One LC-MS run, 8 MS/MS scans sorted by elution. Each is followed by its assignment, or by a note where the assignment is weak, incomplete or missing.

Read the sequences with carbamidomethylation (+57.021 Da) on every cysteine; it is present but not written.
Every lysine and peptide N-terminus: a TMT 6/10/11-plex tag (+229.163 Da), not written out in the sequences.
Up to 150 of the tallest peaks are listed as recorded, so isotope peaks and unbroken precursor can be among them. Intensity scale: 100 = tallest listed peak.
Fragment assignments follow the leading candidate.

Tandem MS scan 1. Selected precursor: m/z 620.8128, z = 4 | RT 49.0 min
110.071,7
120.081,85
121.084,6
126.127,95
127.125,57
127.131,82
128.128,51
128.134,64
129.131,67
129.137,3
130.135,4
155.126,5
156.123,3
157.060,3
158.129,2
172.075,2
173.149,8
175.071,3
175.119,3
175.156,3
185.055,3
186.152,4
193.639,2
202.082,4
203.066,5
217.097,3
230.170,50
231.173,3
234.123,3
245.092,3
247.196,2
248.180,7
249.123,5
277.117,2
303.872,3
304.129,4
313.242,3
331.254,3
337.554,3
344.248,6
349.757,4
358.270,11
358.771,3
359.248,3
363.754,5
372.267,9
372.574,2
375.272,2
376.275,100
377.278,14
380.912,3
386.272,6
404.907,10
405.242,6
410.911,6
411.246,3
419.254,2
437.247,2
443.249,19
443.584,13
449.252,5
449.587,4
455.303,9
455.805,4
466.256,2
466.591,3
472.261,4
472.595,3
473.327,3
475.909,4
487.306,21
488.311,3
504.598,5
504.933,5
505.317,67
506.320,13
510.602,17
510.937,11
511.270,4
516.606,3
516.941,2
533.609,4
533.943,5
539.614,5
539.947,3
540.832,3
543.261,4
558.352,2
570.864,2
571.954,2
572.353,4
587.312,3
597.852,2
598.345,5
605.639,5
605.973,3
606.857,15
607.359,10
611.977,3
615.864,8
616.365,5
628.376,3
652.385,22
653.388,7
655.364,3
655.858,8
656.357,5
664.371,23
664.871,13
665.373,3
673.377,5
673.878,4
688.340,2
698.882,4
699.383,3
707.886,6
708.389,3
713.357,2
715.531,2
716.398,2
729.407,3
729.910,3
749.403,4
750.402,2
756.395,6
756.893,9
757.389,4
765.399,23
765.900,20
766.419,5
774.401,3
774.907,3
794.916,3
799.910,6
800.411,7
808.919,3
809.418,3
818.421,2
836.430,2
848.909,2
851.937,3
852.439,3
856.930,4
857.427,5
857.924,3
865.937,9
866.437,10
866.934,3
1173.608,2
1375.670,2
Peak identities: 376.275 [y1], 505.317 [y2], 652.385 [y3], 386.272 [b1], 193.639 [b1 2+], 372.267 [b2 2+], 713.357 [b8 2+], 475.909 [b8 3+], 543.261 [b10 3+], 359.248 [y1-NH3], 487.306 [y2-H2O], 749.403 [y4-NH3], 836.430 [y5-NH3], 363.754 [b2-NH3 2+], 455.303 [b4-H3PO4 2+], 606.857 [b7-H3PO4 2+], 664.371 [b8-H3PO4 2+], 707.886 [b9-H3PO4 2+], 765.399 [b10-H3PO4 2+], 808.919 [b11-H3PO4 2+], 865.937 [b12-H3PO4 2+], 715.531 [a2], 175.071 [internal SD-CO], 185.055 [internal SD-H2O], 202.082 [internal SN], 203.066 [internal SD], 249.123 [internal FE-CO], 277.117 [internal FE], 120.081 [imm F], 230.170 [whole tag], 126.127 [reporter ion], 127.125 [reporter ion], 127.131 [reporter ion], 128.128 [reporter ion], 128.134 [reporter ion], 129.131 [reporter ion], 129.137 [reporter ion], 130.135 [reporter ion], 121.084 [imm F M+1], 231.173 [whole tag M+1], 377.278 [y1 M+1], 455.805 [b4-H3PO4 2+ M+1], 488.311 [y2-H2O M+1], 506.320 [y2 M+1], 607.359 [b7-H3PO4 2+ M+1], 653.388 [y3 M+1], 664.871 [b8-H3PO4 2+ M+1], 665.373 [b8-H3PO4 2+ M+2], 708.389 [b9-H3PO4 2+ M+1], 750.402 [y4-NH3 M+1], 765.900 [b10-H3PO4 2+ M+1], 809.418 [b11-H3PO4 2+ M+1], 866.437 [b12-H3PO4 2+ M+1], 866.934 [b12-H3PO4 2+ M+2]
Top candidate: RKPS[Phospho]TSDDSDSNFEK
Reliability: 0.85
Other candidates: RKPSTS[Phospho]DDSDSNFEK 0.10; RKPST[Phospho]SDDSDSNFEK 0.05
Monoisotopic mass: 2479.2200 Da; Source protein: DNA topoisomerase 2-alpha (TOP2A, P11388); Species: Homo sapiens; Stretches of unproven order: P3-D8, S9-D10, S11-N12

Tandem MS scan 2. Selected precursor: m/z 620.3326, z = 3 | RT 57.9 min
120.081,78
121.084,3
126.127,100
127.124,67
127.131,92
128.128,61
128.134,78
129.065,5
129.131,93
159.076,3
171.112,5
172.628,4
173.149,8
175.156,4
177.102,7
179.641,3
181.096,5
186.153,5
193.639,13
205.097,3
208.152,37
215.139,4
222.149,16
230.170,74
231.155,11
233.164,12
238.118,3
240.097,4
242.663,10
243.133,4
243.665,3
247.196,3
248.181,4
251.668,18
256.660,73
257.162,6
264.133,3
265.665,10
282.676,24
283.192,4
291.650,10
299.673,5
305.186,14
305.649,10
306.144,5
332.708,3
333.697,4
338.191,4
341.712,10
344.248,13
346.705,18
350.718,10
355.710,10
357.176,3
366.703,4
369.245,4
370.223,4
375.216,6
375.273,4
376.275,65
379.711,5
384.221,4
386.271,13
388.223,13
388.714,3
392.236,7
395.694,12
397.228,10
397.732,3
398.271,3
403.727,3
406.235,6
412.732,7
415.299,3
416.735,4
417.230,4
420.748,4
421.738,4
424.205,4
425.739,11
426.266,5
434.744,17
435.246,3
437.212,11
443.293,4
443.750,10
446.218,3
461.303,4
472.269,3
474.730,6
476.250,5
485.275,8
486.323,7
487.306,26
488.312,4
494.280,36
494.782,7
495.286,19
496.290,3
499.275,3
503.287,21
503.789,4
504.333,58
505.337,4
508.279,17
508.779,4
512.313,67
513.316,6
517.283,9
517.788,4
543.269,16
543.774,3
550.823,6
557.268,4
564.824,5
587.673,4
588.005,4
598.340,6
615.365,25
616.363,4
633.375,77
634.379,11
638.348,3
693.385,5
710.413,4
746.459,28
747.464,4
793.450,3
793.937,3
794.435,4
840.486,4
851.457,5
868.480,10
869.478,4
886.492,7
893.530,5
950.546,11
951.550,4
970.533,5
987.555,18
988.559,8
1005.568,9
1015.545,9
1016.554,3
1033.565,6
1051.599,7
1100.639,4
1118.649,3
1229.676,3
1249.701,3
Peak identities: 376.275 [y1], 504.333 [y2], 633.375 [y3], 746.459 [y4], 893.530 [y5], 950.546 [y6], 1051.599 [y7], 1249.701 [y9], 386.271 [b1], 193.639 [b1 2+], 443.293 [b2], 222.149 [b2 2+], 305.649 [b3 2+], 557.268 [b8 2+], 486.323 [y2-H2O], 487.306 [y2-NH3], 615.365 [y3-H2O], 426.266 [b2-NH3], 512.313 [b3-H3PO4], 256.660 [b3-H3PO4 2+], 305.186 [b4-H3PO4 2+], 710.413 [b5-H3PO4], 355.710 [b5-H3PO4 2+], 395.694 [b5-H2O 2+], 406.235 [b6-H3PO4 2+], 446.218 [b6-H2O 2+], 868.480 [b7-H3PO4], 434.744 [b7-H3PO4 2+], 474.730 [b7-H2O 2+], 1015.545 [b8-H3PO4], 508.279 [b8-H3PO4 2+], 564.824 [b9-H3PO4 2+], 415.299 [a2], 587.673 [prec-H3PO4 3+], 159.076 [internal TG], 177.102 [internal GF-CO], 205.097 [internal GF], 215.139 [internal IE-CO], 243.133 [internal IE], 306.144 [internal TGF], 357.176 [internal PTTG], 120.081 [imm F], 230.170 [whole tag], 126.127 [reporter ion], 127.124 [reporter ion], 127.131 [reporter ion], 128.128 [reporter ion], 128.134 [reporter ion], 129.131 [reporter ion], 121.084 [imm F M+1], 257.162 [b3-H3PO4 2+ M+1], 435.246 [b7-H3PO4 2+ M+1], 488.312 [y2-NH3 M+1], 505.337 [y2 M+1], 508.779 [b8-H3PO4 2+ M+1], 513.316 [b3-H3PO4 M+1], 588.005 [prec-H3PO4 3+ M+1], 616.363 [y3-H2O M+1], 634.379 [y3 M+1], 747.464 [y4 M+1], 869.478 [b7-H3PO4 M+1], 951.550 [y6 M+1], 1016.554 [b8-H3PO4 M+1]
Top candidate: RGS[Phospho]PTTGFIEQK
Reliability: 0.99
Monoisotopic mass: 1857.9756 Da; Source protein: Protein FAM83H (FAM83H, Q6ZRV2); Species: Homo sapiens; Stretches of unproven order: P4-T5

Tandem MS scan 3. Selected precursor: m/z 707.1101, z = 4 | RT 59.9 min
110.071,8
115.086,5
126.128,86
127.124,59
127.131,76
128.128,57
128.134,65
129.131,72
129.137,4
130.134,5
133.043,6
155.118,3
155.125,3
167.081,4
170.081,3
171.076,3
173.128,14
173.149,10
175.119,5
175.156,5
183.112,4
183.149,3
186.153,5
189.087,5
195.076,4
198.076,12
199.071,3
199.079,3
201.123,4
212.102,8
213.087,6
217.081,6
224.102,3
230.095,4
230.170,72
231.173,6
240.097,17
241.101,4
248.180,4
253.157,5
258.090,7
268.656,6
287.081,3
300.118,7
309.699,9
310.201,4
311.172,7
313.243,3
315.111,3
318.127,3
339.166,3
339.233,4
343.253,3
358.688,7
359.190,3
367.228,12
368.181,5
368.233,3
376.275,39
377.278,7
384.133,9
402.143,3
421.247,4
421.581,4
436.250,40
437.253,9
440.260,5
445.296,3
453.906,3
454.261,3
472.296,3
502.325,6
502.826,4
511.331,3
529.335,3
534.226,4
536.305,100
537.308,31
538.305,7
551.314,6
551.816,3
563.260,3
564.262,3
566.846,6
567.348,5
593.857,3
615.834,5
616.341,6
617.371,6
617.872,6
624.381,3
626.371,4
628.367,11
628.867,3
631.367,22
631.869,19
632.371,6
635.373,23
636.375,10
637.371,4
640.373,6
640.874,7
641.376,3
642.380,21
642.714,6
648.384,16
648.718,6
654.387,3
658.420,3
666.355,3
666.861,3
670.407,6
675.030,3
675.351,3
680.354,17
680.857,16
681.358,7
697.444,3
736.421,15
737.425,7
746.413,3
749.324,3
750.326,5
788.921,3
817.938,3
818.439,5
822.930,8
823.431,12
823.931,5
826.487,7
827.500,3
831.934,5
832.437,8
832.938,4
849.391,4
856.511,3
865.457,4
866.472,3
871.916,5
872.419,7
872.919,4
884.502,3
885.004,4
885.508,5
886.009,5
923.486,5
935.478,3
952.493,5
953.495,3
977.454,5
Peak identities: 376.275 [y1], 536.305 [y2], 268.656 [y2 2+], 635.373 [y3], 736.421 [y4], 865.457 [y5], 952.493 [y6], 367.228 [b1], 534.226 [b2], 551.314 [b5 2+], 615.834 [b6 2+], 680.354 [b7 2+], 453.906 [b7 3+], 436.250 [b2-H3PO4], 502.325 [b5-H3PO4 2+], 566.846 [b6-H3PO4 2+], 631.367 [b7-H3PO4 2+], 831.934 [b11-H3PO4 2+], 871.916 [b11-H2O 2+], 339.233 [a1], 173.128 [internal SL-CO], 183.112 [internal SL-H2O], 189.087 [internal SE-CO], 199.071 [internal SE-H2O], 201.123 [internal SL], 217.081 [internal SE], 230.095 [internal PC-CO], 258.090 [internal PC], 300.118 [internal SET-H2O], 315.111 [internal PCG], 318.127 [internal SET], 402.143 [internal PCGS], 697.444 [internal PIKE], 826.487 [internal PIKEE], 110.071 [imm H], 133.043 [imm C(cam)], 230.170 [whole tag], 126.128 [reporter ion], 127.124 [reporter ion], 127.131 [reporter ion], 128.128 [reporter ion], 128.134 [reporter ion], 129.131 [reporter ion], 129.137 [reporter ion], 130.134 [reporter ion], 231.173 [whole tag M+1], 368.233 [b1 M+1], 377.278 [y1 M+1], 437.253 [b2-H3PO4 M+1], 502.826 [b5-H3PO4 2+ M+1], 537.308 [y2 M+1], 551.816 [b5 2+ M+1], 567.348 [b6-H3PO4 2+ M+1], 616.341 [b6 2+ M+1], 631.869 [b7-H3PO4 2+ M+1], 632.371 [b7-H3PO4 2+ M+2], 636.375 [y3 M+1], 680.857 [b7 2+ M+1], 681.358 [b7 2+ M+2], 737.425 [y4 M+1], 832.437 [b11-H3PO4 2+ M+1], 832.938 [b11-H3PO4 2+ M+2], 872.419 [b11-H2O 2+ M+1], 872.919 [b11-H2O 2+ M+2], 953.495 [y6 M+1]
Top candidate: HS[Phospho]PIKEEPCGSLSETVCK
Reliability: 0.99
Monoisotopic mass: 2824.4109 Da; Source protein: Male-specific lethal 1 homolog (MSL1, Q68DK7); Species: Homo sapiens; Stretches of unproven order: P3-K5, P8-L12

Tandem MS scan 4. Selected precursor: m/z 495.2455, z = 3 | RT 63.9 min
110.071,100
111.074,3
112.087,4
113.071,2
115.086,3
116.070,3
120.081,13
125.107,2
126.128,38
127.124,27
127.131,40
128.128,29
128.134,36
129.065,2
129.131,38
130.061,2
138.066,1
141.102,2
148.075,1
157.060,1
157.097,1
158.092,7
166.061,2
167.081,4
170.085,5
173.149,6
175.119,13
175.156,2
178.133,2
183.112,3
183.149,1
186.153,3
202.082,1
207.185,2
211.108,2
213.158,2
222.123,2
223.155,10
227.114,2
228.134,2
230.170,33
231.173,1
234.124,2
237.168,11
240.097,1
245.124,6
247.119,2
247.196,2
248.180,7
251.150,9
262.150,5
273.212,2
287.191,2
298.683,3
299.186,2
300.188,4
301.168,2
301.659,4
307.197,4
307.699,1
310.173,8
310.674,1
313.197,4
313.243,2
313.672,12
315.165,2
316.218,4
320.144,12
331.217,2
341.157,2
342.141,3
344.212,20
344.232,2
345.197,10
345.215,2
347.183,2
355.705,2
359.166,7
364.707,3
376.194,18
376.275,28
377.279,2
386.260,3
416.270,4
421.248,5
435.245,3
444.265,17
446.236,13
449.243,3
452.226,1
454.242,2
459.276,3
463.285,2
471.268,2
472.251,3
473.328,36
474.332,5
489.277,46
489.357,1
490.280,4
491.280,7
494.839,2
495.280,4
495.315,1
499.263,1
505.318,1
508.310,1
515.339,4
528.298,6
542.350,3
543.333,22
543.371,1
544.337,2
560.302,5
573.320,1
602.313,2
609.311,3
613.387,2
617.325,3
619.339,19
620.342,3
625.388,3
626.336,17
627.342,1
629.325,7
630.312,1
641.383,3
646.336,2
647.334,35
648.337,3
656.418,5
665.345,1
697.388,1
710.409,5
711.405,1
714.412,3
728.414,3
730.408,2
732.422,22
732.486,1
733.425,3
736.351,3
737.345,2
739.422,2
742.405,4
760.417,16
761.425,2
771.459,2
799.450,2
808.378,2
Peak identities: 175.119 [y1], 262.150 [y2], 376.194 [y3], 489.277 [y4], 626.336 [y5], 313.672 [y5 2+], 739.422 [y6], 344.212 [b1], 491.280 [b2], 158.092 [y1-NH3], 245.124 [y2-NH3], 359.166 [y3-NH3], 471.268 [y4-H2O], 472.251 [y4-NH3], 609.311 [y5-NH3], 560.302 [b3-H3PO4], 647.334 [b4-H3PO4], 760.417 [b5-H3PO4], 449.243 [b6-H3PO4 2+], 316.218 [a1], 463.285 [a2], 202.082 [internal NS], 223.155 [internal LH-CO], 228.134 [internal LN], 251.150 [internal LH], 315.165 [internal LNS], 452.226 [internal HLNS], 110.071 [imm H], 112.087 [imm R-NH3], 120.081 [imm F], 230.170 [whole tag], 126.128 [reporter ion], 127.124 [reporter ion], 127.131 [reporter ion], 128.128 [reporter ion], 128.134 [reporter ion], 129.131 [reporter ion], 111.074 [imm H M+1], 231.173 [whole tag M+1], 345.215 [b1 M+1], 490.280 [y4 M+1], 627.342 [y5 M+1], 648.337 [b4-H3PO4 M+1], 761.425 [b5-H3PO4 M+1]
Top candidate: NFS[Phospho]SLHLNSR
Reliability: 0.60
Other candidates: NFSS[Phospho]LHLNSR 0.40
Source protein: Mitogen-activated protein kinase kinase kinase 20 (MAP3K20, Q9NYL2); Species: Homo sapiens

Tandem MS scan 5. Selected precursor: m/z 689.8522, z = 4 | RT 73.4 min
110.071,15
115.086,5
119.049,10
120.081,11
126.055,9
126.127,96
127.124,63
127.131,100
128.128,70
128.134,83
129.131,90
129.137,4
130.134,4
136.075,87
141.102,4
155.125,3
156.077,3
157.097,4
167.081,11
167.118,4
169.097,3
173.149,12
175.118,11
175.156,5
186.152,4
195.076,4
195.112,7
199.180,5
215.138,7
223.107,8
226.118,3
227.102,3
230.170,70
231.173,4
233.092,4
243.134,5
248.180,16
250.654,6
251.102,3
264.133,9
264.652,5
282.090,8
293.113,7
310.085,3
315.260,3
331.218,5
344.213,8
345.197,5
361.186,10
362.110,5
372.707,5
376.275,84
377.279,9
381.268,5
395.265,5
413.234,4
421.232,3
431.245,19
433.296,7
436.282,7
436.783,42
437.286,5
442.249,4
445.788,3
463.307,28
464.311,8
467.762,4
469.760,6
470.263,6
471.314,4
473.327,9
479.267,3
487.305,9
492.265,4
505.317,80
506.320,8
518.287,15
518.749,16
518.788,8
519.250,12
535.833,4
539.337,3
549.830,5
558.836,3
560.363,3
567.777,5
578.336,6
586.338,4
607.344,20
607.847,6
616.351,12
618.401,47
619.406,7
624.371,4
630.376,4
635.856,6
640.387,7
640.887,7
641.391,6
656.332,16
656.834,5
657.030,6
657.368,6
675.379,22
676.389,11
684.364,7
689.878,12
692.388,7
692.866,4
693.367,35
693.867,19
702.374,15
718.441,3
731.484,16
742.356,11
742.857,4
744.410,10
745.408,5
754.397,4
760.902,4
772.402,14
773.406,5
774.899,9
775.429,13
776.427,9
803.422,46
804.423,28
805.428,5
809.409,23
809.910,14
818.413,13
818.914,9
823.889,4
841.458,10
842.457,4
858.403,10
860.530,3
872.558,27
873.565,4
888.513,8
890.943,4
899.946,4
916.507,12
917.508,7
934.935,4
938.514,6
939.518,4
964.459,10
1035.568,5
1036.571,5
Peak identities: 376.275 [y1], 505.317 [y2], 618.401 [y3], 731.484 [y4], 860.530 [y5], 331.218 [b1], 395.265 [b3 2+], 656.332 [b7 2+], 742.356 [b9 2+], 823.889 [b10 2+], 487.305 [y2-H2O], 872.558 [b4-H3PO4], 436.783 [b4-H3PO4 2+], 549.830 [b6-H3PO4 2+], 607.344 [b7-H3PO4 2+], 635.856 [b8-H3PO4 2+], 693.367 [b9-H3PO4 2+], 774.899 [b10-H3PO4 2+], 818.413 [b11-H3PO4 2+], 858.403 [b11-H2O 2+], 899.946 [b12-H3PO4 2+], 964.459 [b13-H3PO4 2+], 215.138 [internal EI-CO], 223.107 [internal YS-CO], 227.102 [internal PE], 233.092 [internal YS-H2O], 243.134 [internal EI], 251.102 [internal YS], 293.113 [internal YE], 136.075 [imm Y], 230.170 [whole tag], 126.127 [reporter ion], 127.124 [reporter ion], 127.131 [reporter ion], 128.128 [reporter ion], 128.134 [reporter ion], 129.131 [reporter ion], 129.137 [reporter ion], 130.134 [reporter ion], 231.173 [whole tag M+1], 377.279 [y1 M+1], 437.286 [b4-H3PO4 2+ M+1], 506.320 [y2 M+1], 607.847 [b7-H3PO4 2+ M+1], 619.406 [y3 M+1], 656.834 [b7 2+ M+1], 693.867 [b9-H3PO4 2+ M+1], 742.857 [b9 2+ M+1], 818.914 [b11-H3PO4 2+ M+1], 873.565 [b4-H3PO4 M+1]
Top candidate: TTKT[Phospho]PEDGDYSYEIIEK
Reliability: 0.98
Monoisotopic mass: 2755.3814 Da; Source protein: Microtubule-associated protein 1B (MAP1B, P46821); Species: Homo sapiens; Stretches of unproven order: T2-K3, T4-D7, G8-D9, S11-Y12

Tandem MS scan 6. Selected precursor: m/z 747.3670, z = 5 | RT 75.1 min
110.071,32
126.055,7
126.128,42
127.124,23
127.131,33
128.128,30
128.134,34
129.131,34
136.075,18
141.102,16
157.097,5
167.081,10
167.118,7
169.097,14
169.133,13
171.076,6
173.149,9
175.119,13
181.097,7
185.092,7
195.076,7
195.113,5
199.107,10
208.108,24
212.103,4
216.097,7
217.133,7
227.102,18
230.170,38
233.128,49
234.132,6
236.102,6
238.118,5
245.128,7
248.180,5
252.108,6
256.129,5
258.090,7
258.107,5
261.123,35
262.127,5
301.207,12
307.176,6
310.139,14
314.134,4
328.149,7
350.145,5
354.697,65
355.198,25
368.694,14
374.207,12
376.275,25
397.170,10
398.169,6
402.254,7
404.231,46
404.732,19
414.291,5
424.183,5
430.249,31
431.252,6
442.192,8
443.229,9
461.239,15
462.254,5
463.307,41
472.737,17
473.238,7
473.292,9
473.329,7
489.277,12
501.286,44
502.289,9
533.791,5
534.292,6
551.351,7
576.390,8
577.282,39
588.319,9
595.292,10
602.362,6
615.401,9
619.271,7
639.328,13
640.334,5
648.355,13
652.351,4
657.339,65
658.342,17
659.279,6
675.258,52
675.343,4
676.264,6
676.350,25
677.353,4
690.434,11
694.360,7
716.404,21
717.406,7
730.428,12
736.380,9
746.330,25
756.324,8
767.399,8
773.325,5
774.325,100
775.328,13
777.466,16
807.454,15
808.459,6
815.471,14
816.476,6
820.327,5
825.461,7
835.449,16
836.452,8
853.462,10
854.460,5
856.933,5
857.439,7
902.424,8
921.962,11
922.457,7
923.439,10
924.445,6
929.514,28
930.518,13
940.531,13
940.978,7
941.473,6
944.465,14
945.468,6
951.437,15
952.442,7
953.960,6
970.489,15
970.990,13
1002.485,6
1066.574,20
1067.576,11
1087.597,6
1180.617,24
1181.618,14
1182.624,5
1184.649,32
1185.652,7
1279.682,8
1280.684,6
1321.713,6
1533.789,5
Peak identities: 175.119 [y1], 489.277 [y4], 602.362 [y5], 716.404 [y6], 815.471 [y7], 929.514 [y8], 1066.574 [y9], 533.791 [y9 2+], 1180.617 [y10], 1279.682 [y11], 856.933 [y16 2+], 940.978 [y18 2+], 301.207 [b1], 430.249 [b2], 501.286 [b3], 588.319 [b4], 951.437 [b7], 657.339 [b5-H3PO4], 853.462 [b7-H3PO4], 402.254 [a2], 473.292 [a3], 923.439 [a7], 238.118 [internal PAS-H2O], 256.129 [internal PAS], 310.139 [internal PET-H2O], 314.134 [internal SPE], 328.149 [internal PET], 374.207 [internal PYL], 442.192 [internal PETN], 461.239 [internal PYLS], 110.071 [imm H], 136.075 [imm Y], 230.170 [whole tag], 126.128 [reporter ion], 127.124 [reporter ion], 127.131 [reporter ion], 128.128 [reporter ion], 128.134 [reporter ion], 129.131 [reporter ion], 431.252 [b2 M+1], 502.289 [b3 M+1], 534.292 [y9 2+ M+1], 658.342 [b5-H3PO4 M+1], 717.406 [y6 M+1], 816.476 [y7 M+1], 854.460 [b7-H3PO4 M+1], 857.439 [y16 2+ M+1], 924.445 [a7 M+1], 930.518 [y8 M+1], 941.473 [y18 2+ M+1], 952.442 [b7 M+1], 1067.576 [y9 M+1], 1181.618 [y10 M+1], 1182.624 [y10 M+2], 1280.684 [y11 M+1]
Top candidate: AEASS[Phospho]PVPYLSPETNPASSTSAVNHNVNLTNVR
Reliability: 0.98
Monoisotopic mass: 3731.7995 Da; Source protein: Tight junction protein 1 (TJP1, Q07157); Species: Homo sapiens; Stretches of unproven order: S5-V7, P8-N15, P16-A17, S18-A22, T30-V32

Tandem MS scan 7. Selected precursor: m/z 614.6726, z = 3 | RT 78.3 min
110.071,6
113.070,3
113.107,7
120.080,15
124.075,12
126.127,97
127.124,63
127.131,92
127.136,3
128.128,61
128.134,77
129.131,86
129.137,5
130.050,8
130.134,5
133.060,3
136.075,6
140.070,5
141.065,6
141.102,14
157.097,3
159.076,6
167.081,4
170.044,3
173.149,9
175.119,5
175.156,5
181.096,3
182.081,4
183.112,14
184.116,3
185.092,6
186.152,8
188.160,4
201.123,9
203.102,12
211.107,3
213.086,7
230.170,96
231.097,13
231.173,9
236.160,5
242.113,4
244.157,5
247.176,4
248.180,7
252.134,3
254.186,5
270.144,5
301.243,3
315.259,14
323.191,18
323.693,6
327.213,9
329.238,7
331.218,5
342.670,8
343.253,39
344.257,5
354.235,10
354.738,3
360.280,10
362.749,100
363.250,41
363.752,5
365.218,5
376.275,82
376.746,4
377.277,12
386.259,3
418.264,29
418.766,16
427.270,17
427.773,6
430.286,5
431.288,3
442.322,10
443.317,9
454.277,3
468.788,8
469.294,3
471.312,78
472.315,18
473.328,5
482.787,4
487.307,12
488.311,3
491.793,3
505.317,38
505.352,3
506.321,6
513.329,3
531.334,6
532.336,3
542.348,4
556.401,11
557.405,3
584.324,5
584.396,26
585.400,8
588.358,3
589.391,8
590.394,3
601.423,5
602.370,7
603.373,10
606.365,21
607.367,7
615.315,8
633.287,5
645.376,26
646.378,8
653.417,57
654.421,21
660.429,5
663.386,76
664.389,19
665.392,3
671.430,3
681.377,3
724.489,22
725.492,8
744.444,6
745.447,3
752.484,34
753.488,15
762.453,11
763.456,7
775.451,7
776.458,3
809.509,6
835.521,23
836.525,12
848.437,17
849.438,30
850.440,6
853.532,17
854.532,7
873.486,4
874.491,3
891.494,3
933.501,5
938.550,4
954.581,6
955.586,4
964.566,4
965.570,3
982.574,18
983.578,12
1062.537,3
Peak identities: 376.275 [y1], 505.317 [y2], 606.365 [y3], 663.386 [y4], 762.453 [y5], 891.494 [y6], 343.253 [b1], 471.312 [b2], 584.396 [b3], 487.307 [y2-H2O], 244.157 [y2-H2O 2+], 588.358 [y3-H2O], 645.376 [y4-H2O], 323.191 [y4-H2O 2+], 744.444 [y5-H2O], 873.486 [y6-H2O], 653.417 [b4-H3PO4], 752.484 [b5-H3PO4], 853.532 [b6-H3PO4], 933.501 [b6-H2O], 982.574 [b7-H3PO4], 1062.537 [b7-H2O], 315.259 [a1], 443.317 [a2], 556.401 [a3], 141.065 [internal GT-H2O], 157.097 [internal VG], 159.076 [internal GT], 183.112 [internal VT-H2O], 201.123 [internal VT], 203.102 [internal TE-CO], 213.086 [internal TE-H2O], 231.097 [internal TE], 230.170 [whole tag], 126.127 [reporter ion], 127.124 [reporter ion], 127.131 [reporter ion], 127.136 [reporter ion], 128.128 [reporter ion], 128.134 [reporter ion], 129.131 [reporter ion], 129.137 [reporter ion], 130.134 [reporter ion], 184.116 [internal VT-H2O M+1], 231.173 [whole tag M+1], 323.693 [y4-H2O 2+ M+1], 344.257 [b1 M+1], 377.277 [y1 M+1], 472.315 [b2 M+1], 488.311 [y2-H2O M+1], 506.321 [y2 M+1], 557.405 [a3 M+1], 585.400 [b3 M+1], 607.367 [y3 M+1], 646.378 [y4-H2O M+1], 654.421 [b4-H3PO4 M+1], 664.389 [y4 M+1], 665.392 [y4 M+2], 745.447 [y5-H2O M+1], 753.488 [b5-H3PO4 M+1], 763.456 [y5 M+1], 854.532 [b6-H3PO4 M+1], 874.491 [y6-H2O M+1], 983.578 [b7-H3PO4 M+1]
Top candidate: LQLS[Phospho]VTEVGTEK
Reliability: 0.99
Monoisotopic mass: 1840.9953 Da; Source protein: Afadin (AFDN, P55196); Species: Homo sapiens; Stretches of unproven order: S4-T6

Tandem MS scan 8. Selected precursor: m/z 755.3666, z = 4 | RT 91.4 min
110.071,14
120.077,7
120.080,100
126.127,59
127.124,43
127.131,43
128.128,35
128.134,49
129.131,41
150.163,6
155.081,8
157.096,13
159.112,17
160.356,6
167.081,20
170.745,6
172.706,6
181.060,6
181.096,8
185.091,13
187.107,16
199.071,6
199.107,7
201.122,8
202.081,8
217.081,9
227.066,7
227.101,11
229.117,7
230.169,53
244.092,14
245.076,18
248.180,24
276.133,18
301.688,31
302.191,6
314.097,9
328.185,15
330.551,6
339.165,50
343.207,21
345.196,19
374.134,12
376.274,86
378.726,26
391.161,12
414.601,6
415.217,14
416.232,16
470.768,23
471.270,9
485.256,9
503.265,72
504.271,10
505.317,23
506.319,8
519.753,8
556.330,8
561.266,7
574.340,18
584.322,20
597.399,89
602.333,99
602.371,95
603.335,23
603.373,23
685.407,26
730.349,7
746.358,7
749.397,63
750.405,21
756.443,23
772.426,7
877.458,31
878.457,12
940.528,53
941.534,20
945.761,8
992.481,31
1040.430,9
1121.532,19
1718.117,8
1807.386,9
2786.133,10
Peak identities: 376.274 [y1], 505.317 [y2], 602.371 [y3], 301.688 [y3 2+], 519.753 [y7 2+], 345.196 [b1], 416.232 [b2], 503.265 [b3], 602.333 [b4], 749.397 [b5], 877.458 [b6], 992.481 [b7], 1121.532 [b8], 685.407 [y4-H3PO4], 343.207 [y4-H3PO4 2+], 378.726 [y5-H3PO4 2+], 940.528 [y7-H3PO4], 470.768 [y7-H3PO4 2+], 485.256 [b3-H2O], 584.322 [b4-H2O], 574.340 [a4], 157.096 [internal PS-CO], 159.112 [internal SV-CO], 167.081 [internal PS-H2O], 185.091 [internal PS], 187.107 [internal SV], 199.071 [internal ES-H2O], 199.107 [internal PE-CO], 201.122 [internal LD-CO], 202.081 [internal SN], 217.081 [internal ES], 227.066 [internal DE-H2O], 227.101 [internal PE], 229.117 [internal LD], 244.092 [internal QD], 245.076 [internal DE], 276.133 [internal FQ], 328.185 [internal VLD], 391.161 [internal FQD], 415.217 [internal SVLD], 120.080 [imm F], 230.169 [whole tag], 126.127 [reporter ion], 127.124 [reporter ion], 127.131 [reporter ion], 128.128 [reporter ion], 128.134 [reporter ion], 129.131 [reporter ion], 302.191 [y3 2+ M+1], 471.270 [y7-H3PO4 2+ M+1], 504.271 [b3 M+1], 506.319 [y2 M+1], 603.335 [b4 M+1], 603.373 [y3 M+1], 750.405 [b5 M+1], 878.457 [b6 M+1], 941.534 [y7-H3PO4 M+1]
Top candidate: DASVFQDESNMSVLDIPSAT[Phospho]PEK
Reliability: 0.99
Monoisotopic mass: 3017.4346 Da; Source protein: Transcription initiation factor TFIID subunit 1 (TAF1, P21675); Species: Homo sapiens; Stretches of unproven order: S9-I16, P17-T20

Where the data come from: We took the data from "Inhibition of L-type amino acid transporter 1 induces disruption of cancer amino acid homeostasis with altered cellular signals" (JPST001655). Organism: Homo sapiens. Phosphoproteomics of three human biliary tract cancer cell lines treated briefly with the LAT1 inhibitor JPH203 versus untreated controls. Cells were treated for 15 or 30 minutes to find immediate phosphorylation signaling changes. The enzyme used for digestion was trypsin. Measurements were performed with Q Exactive as the instrument.